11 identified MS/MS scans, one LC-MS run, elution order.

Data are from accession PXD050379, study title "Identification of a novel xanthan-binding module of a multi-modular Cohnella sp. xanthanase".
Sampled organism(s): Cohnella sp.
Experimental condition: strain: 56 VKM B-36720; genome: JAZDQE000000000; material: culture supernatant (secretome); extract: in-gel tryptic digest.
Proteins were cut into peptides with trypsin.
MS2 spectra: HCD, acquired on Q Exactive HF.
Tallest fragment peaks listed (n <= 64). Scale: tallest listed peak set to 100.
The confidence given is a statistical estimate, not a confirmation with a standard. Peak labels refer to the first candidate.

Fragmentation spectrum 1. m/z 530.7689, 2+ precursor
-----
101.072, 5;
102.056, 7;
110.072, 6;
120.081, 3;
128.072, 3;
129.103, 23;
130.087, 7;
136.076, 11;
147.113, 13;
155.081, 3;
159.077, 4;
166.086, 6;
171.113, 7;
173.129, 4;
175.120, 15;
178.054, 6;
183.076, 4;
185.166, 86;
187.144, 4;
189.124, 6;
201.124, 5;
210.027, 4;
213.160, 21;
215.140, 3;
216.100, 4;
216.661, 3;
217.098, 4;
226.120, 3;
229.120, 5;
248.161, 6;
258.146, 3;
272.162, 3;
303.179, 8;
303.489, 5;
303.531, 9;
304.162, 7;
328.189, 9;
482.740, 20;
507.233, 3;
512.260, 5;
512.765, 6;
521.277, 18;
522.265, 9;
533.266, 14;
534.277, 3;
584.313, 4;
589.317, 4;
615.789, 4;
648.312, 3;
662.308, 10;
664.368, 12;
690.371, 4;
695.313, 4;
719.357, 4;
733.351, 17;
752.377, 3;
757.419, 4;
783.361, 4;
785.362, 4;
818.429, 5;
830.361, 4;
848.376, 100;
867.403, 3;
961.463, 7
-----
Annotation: 101.072 [imm(Q)]; 102.056 [imm(E)]; 175.120 [y1]; 185.166 [a2]; 201.124 [int. ID-28]; 213.160 [b2]; 229.120 [int. ID]; 303.179 [y2]; 328.189 [b3]; 533.266 [y4]; 662.308 [y5]; 733.351 [y6]; 830.361 [y7-18]; 848.376 [y7]; 961.463 [y8]
Peptide call: VIDAETEQR
Match confidence: 99%
Could also be: none found
Molecular formula: C43H73N13O18; Bonds covered: 7 of 8; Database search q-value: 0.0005; Protein: Chorismate synthase (aroC, A0ABT6TF72); Measured neutral mass: 1059.523 Da

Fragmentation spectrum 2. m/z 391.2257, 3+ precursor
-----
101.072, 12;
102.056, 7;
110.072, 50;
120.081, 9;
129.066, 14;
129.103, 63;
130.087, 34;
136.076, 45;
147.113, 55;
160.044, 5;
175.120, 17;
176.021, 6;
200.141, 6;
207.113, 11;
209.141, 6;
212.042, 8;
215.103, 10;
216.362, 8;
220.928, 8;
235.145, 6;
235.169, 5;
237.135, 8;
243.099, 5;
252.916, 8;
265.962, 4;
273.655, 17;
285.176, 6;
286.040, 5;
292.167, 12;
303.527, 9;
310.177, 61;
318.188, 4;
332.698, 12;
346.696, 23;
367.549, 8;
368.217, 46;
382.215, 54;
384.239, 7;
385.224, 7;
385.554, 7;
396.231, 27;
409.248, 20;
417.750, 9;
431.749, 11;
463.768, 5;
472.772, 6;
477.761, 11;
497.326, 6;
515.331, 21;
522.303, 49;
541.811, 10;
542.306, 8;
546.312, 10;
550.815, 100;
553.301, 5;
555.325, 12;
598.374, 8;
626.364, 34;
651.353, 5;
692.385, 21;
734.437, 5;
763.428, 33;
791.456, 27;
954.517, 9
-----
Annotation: 101.072 [a2]; 102.056 [imm(E)]; 110.072 [imm(H)]; 129.066 [b2]; 129.103 [y1-18]; 130.087 [y1-17]; 136.076 [imm(Y)]; 147.113 [y1]; 200.141 [a3]; 209.141 [int. HV-28]; 237.135 [int. HV]; 273.655 [y4(2+)]; 292.167 [y2-18]; 310.177 [y2]; 367.549 [y9(3+)]; 382.215 [b7(2+)]; 384.239 [b4]; 385.224 [parent-18(3+)]; 385.554 [parent-17(3+)]; 409.248 [y3]; 431.749 [b8(2+)]; 463.768 [y7-18(2+)]; 472.772 [y7(2+)]; 497.326 [b5]; 522.303 [y8(2+)]; 541.811 [y9-18(2+)]; 542.306 [y9-17(2+)]; 546.312 [y4]; 550.815 [y9(2+)]; 626.364 [b6]; 763.428 [b7]
Peptide call: AGVRLEHVYK
Match confidence: 99%
Could also be: none found
Molecular formula: C53H86N16O14; Bonds covered: 9 of 9; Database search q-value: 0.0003; Protein: Sn-glycerol-3-phosphate ABC transporter ATP-binding protein UgpC (ugpC, A0ABT6TPR2); Measured neutral mass: 1170.655 Da

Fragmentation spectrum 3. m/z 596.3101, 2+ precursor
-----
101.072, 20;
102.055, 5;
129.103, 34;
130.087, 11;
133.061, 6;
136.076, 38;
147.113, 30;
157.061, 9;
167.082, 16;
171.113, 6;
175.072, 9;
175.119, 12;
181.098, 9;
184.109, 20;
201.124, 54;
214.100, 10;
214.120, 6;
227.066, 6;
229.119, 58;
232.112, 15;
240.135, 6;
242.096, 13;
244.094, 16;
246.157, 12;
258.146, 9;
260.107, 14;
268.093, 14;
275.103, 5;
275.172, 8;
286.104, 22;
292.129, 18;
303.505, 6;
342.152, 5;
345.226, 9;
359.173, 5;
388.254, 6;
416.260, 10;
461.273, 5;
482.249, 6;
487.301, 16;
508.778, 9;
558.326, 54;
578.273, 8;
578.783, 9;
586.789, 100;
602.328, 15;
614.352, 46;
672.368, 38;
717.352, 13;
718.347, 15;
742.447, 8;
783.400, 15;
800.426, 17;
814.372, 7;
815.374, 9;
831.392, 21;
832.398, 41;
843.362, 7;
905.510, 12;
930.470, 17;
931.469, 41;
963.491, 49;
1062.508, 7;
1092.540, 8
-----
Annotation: 101.072 [imm(Q)]; 102.055 [imm(E)]; 129.103 [y1-18]; 130.087 [y1-17]; 136.076 [imm(Y)]; 147.113 [y1]; 201.124 [a2]; 229.119 [b2]; 240.135 [int. ASV-18]; 258.146 [int. ASV]; 461.273 [y5]; 482.249 [y9(2+)]; 558.326 [y6]; 672.368 [y7]; 783.400 [y8-17]; 800.426 [y8]; 963.491 [y9]; 1092.540 [y10]
Peptide call: VEYQNPGASVK
Match confidence: 90%
Could also be: none found
Molecular formula: C52H82N14O18; Bonds covered: 7 of 10; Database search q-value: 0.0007; Protein: Cysteine synthase (cysK, A0ABT6TR73); Measured neutral mass: 1190.606 Da

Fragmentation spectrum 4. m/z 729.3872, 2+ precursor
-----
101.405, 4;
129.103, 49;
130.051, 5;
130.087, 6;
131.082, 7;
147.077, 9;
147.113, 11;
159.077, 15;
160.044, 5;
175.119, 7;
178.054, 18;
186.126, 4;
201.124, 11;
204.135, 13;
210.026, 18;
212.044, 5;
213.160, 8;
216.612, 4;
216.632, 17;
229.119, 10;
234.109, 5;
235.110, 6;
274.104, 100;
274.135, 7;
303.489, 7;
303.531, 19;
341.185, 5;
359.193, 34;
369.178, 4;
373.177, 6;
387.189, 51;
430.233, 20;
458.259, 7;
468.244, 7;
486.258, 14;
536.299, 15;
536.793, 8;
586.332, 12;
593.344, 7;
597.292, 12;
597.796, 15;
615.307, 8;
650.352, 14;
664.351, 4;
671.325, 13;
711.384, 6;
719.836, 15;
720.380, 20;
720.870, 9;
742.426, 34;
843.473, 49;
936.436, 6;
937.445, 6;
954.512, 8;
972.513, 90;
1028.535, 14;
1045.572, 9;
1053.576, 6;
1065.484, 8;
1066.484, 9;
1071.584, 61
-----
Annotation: 129.103 [y1-18]; 130.087 [y1-17]; 131.082 [a2]; 147.113 [y1]; 159.077 [b2]; 201.124 [int. EV-28]; 229.119 [int. EV]; 359.193 [a4]; 369.178 [b4-18]; 387.189 [b4]; 430.233 [y4]; 458.259 [a5]; 468.244 [b5-18]; 486.258 [b5]; 536.299 [y10(2+)]; 586.332 [y5]; 597.292 [b6-18]; 615.307 [b6]; 650.352 [y12(2+)]; 720.380 [parent-18(2+)]; 720.870 [parent-17(2+)]; 742.426 [y7]; 843.473 [y8]; 954.512 [y9-18]; 972.513 [y9]; 1028.535 [b10]; 1053.576 [y10-18]; 1071.584 [y10]
Peptide call: SAEVVETGVRPGEK
Match confidence: 98%
Could also be: none found
Molecular formula: C61H104N18O23; Bonds covered: 8 of 13; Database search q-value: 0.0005; Protein: SDR family NAD(P)-dependent oxidoreductase (KB449_05485, A0ABT6TC39); Measured neutral mass: 1456.760 Da

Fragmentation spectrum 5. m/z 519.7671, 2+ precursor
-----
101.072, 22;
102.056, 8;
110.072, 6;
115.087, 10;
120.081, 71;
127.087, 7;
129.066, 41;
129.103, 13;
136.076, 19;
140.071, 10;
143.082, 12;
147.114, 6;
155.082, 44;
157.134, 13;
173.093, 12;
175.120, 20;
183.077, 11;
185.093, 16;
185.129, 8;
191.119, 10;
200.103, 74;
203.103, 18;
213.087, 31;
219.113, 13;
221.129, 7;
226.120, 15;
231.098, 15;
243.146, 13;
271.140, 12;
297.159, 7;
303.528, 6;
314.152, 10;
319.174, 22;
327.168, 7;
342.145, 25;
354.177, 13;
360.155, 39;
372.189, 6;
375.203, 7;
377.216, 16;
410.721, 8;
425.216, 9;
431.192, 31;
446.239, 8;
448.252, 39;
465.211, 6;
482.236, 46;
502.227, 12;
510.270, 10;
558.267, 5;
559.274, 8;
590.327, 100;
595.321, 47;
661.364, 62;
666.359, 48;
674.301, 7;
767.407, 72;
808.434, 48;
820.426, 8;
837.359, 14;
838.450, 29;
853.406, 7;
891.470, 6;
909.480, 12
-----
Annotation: 102.056 [a1]; 120.081 [imm(F)]; 175.120 [y1]; 203.103 [a2]; 213.087 [b2-18]; 231.098 [b2]; 360.155 [b3-18]; 377.216 [y3]; 431.192 [b4-18]; 446.239 [y9-18(2+)]; 448.252 [y4]; 502.227 [b5-18]; 590.327 [y6]; 661.364 [y7]; 808.434 [y8]; 891.470 [y9-18]; 909.480 [y9]
Peptide call: ETFAAAATTR
Match confidence: 99%
Could also be: none found
Molecular formula: C44H71N13O16; Bonds covered: 7 of 9; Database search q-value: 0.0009; Measured neutral mass: 1037.520 Da

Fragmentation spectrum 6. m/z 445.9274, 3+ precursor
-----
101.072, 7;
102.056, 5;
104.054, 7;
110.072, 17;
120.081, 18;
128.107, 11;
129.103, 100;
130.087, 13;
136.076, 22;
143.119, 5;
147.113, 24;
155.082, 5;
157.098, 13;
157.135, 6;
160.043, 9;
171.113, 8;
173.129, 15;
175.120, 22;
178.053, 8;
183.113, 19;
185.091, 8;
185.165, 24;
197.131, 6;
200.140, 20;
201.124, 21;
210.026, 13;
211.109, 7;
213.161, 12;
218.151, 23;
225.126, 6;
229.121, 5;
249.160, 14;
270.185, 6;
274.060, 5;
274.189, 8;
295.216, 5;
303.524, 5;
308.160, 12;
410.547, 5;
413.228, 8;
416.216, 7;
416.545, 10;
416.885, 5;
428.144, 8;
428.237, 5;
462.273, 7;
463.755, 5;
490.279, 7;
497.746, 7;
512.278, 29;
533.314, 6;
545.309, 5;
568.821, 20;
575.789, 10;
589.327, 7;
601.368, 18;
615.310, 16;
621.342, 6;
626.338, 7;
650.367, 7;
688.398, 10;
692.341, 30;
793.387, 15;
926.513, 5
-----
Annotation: 102.056 [imm(E)]; 110.072 [imm(H)]; 129.103 [y1-18]; 130.087 [y1-17]; 147.113 [y1]; 183.113 [b2-17]; 197.131 [b4-17(2+)]; 200.140 [b2]; 201.124 [y2-17]; 218.151 [y2]; 295.216 [b3-18]; 413.228 [y7(2+)]; 463.755 [y8(2+)]; 512.278 [y9(2+)]; 568.821 [y10(2+)]; 589.327 [y5]
Peptide call: AKLPTHVEIEAK
Match confidence: 99%
Could also be: none found
Molecular formula: C60H102N16O18; Bonds covered: 7 of 11; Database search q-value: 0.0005; Measured neutral mass: 1334.760 Da

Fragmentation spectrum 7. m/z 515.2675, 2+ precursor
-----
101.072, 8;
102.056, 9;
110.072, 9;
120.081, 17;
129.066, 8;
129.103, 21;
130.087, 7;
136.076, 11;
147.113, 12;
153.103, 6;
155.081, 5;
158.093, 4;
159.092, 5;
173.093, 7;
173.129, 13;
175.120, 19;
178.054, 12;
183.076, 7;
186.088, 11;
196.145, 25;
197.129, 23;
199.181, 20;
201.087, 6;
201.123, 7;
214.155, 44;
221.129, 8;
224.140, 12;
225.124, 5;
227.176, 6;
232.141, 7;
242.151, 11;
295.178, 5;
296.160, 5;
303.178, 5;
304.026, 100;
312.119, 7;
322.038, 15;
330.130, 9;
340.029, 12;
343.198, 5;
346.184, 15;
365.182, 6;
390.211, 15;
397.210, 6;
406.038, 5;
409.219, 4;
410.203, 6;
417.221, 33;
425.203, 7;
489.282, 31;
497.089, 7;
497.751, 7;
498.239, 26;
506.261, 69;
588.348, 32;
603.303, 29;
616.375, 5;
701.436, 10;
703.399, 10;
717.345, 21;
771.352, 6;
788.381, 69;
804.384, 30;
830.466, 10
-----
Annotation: 101.072 [a1]; 158.093 [y1-17]; 159.092 [imm(W)]; 175.120 [y1]; 214.155 [a2]; 224.140 [b2-18]; 225.124 [b2-17]; 232.141 [y2]; 242.151 [b2]; 295.178 [b3-18]; 296.160 [b3-17]; 346.184 [y3]; 409.219 [b4-18]; 410.203 [b4-17]; 417.221 [y4]; 506.261 [parent-18(2+)]; 603.303 [y5]; 717.345 [y6]; 771.352 [y7-17]; 788.381 [y7]
Peptide call: QIANWANGR
Match confidence: 99%
Could also be: none found
Molecular formula: C44H68N16O13; Bonds covered: 7 of 8; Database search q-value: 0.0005; Protein: Aconitate hydratase (acnA, A0ABT6TQS6); Measured neutral mass: 1028.520 Da

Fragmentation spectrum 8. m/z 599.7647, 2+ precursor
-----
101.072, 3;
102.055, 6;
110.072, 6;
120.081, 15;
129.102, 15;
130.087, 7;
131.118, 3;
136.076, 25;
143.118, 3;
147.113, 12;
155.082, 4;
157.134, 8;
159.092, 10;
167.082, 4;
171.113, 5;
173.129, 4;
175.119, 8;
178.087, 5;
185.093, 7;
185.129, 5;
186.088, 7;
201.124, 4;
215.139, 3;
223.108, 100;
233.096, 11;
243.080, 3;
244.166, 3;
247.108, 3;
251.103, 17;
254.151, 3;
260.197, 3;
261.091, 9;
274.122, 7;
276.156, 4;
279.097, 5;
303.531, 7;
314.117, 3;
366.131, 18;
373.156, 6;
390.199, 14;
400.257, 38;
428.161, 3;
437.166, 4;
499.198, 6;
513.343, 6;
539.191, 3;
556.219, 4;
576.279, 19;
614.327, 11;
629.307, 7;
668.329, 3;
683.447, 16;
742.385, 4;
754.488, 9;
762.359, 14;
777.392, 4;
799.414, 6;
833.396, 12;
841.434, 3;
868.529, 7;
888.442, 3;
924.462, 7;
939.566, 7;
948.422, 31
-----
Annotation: 102.055 [imm(E)]; 129.102 [y1-18]; 130.087 [y1-17]; 136.076 [imm(Y)]; 147.113 [y1]; 159.092 [imm(W)]; 223.108 [a2]; 233.096 [b2-18]; 251.103 [b2]; 276.156 [y2]; 279.097 [int. YD]; 366.131 [b3]; 390.199 [y3]; 437.166 [b4]; 576.279 [y4]; 762.359 [y5]; 833.396 [y6]; 948.422 [y7]
Peptide call: SYDAWWNEK
Match confidence: 99%
Could also be: none found
Molecular formula: C56H71N13O17; Bonds covered: 7 of 8; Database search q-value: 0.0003; Protein: Cytochrome c oxidase subunit 1 (ctaD, A0ABT6TQA1); Measured neutral mass: 1197.515 Da

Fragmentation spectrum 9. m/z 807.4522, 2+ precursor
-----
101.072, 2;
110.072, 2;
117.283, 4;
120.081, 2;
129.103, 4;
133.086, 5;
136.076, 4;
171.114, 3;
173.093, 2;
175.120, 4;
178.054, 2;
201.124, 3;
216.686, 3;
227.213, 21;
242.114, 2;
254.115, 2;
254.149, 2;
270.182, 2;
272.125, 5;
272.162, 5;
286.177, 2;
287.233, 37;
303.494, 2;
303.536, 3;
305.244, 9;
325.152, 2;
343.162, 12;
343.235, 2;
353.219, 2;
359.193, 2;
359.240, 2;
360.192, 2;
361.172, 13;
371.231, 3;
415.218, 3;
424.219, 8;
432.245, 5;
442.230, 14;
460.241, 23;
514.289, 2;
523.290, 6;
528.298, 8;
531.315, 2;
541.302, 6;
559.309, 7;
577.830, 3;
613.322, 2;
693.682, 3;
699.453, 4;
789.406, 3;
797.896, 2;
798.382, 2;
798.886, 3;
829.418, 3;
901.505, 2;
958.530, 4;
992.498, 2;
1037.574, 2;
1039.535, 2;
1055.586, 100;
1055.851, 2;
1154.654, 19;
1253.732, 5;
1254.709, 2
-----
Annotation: 171.114 [int. AV]; 173.093 [int. TA]; 175.120 [y1]; 242.114 [int. PGS]; 254.149 [int. VPG]; 270.182 [int. AVV]; 272.125 [b3-18]; 272.162 [int. TAV]; 343.162 [b4-18]; 353.219 [int. VVPG]; 359.193 [int. STAV]; 359.240 [y3]; 361.172 [b4]; 371.231 [int. TAVV]; 432.245 [a5]; 442.230 [b5-18]; 460.241 [b5]; 528.298 [y11(2+)]; 531.315 [a6]; 541.302 [b6-18]; 559.309 [b6]; 577.830 [y12(2+)]; 699.453 [y7]; 901.505 [y9]; 958.530 [y10]; 1037.574 [y11-18]; 1055.586 [y11]; 1154.654 [y12]; 1253.732 [y13]
Peptide call: TSTAVVPGSDAAVVAIR
Match confidence: 99%
Could also be: none found
Molecular formula: C69H120N20O24; Bonds covered: 8 of 16; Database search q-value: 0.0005; Protein: Phosphoribosylformylglycinamidine synthase subunit PurL (purL, A0ABT6TN92); Measured neutral mass: 1612.890 Da

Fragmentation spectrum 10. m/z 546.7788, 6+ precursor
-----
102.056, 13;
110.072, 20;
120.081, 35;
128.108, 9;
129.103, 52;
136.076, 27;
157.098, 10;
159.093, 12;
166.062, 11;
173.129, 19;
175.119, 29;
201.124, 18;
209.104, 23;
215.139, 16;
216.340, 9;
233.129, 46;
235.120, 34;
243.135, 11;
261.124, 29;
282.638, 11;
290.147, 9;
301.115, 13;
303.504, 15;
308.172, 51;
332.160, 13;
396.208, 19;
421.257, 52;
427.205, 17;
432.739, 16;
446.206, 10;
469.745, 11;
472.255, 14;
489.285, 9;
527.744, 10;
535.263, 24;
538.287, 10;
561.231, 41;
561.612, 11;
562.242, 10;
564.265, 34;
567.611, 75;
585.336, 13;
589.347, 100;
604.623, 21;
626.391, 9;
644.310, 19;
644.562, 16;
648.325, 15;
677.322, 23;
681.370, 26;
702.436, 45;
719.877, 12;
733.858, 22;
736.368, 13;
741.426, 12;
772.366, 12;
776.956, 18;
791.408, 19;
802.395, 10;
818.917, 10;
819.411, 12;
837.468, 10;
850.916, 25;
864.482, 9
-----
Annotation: 102.056 [imm(E)]; 110.072 [imm(H)]; 136.076 [imm(Y)]; 175.119 [y1]; 209.104 [b2]; 282.638 [y4(2+)]; 290.147 [y2]; 301.115 [int. NDA]; 308.172 [b3]; 421.257 [b4]; 427.205 [y3]; 564.265 [y4]; 589.347 [b6]; 702.436 [b7]
Peptide call: AHVLPALPYSNDALEPHIDALTMEIHHDR
Match confidence: 90%
Could also be: none found
Molecular formula: C145H223N41O44S; Bonds covered: 9 of 28; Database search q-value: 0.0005; Protein: Superoxide dismutase (KB449_25330, A0ABT6TNJ4); Measured neutral mass: 3274.629 Da

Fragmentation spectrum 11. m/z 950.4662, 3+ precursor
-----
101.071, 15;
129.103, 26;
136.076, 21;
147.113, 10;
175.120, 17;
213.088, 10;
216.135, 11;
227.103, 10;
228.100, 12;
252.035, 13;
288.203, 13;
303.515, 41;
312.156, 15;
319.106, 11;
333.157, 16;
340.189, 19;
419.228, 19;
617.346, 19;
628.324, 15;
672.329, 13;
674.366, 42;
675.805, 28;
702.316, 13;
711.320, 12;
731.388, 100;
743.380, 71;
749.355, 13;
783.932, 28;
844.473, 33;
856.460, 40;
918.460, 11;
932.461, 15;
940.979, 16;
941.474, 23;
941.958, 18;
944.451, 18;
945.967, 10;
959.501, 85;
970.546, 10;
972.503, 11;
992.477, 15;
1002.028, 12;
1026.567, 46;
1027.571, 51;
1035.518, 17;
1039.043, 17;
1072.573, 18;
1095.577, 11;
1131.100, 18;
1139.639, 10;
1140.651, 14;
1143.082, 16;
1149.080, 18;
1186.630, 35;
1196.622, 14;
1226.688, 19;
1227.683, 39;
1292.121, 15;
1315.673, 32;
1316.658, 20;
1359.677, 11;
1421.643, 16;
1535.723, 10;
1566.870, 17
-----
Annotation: 136.076 [imm(Y)]; 175.120 [y1]; 213.088 [b2-18]; 288.203 [y2]; 312.156 [b3-18]; 617.346 [y5]; 674.366 [y6]; 675.805 [b12(2+)]; 702.316 [b13-18(2+)]; 711.320 [b13(2+)]; 731.388 [y7]; 844.473 [y8]; 945.967 [b17(2+)]; 959.501 [y9]; 1072.573 [y10]; 1186.630 [y11]; 1315.673 [y12]; 1421.643 [b13]
Peptide call: ETVSKPDVSYEDAIENIDIGGPTMLR
Match confidence: 90%
Could also be: none found
Molecular formula: C122H197N31O45S; Bonds covered: 12 of 25; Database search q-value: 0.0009; Protein: Bifunctional purine biosynthesis protein PurH (purH, A0ABT6TPG8); Measured neutral mass: 2848.377 Da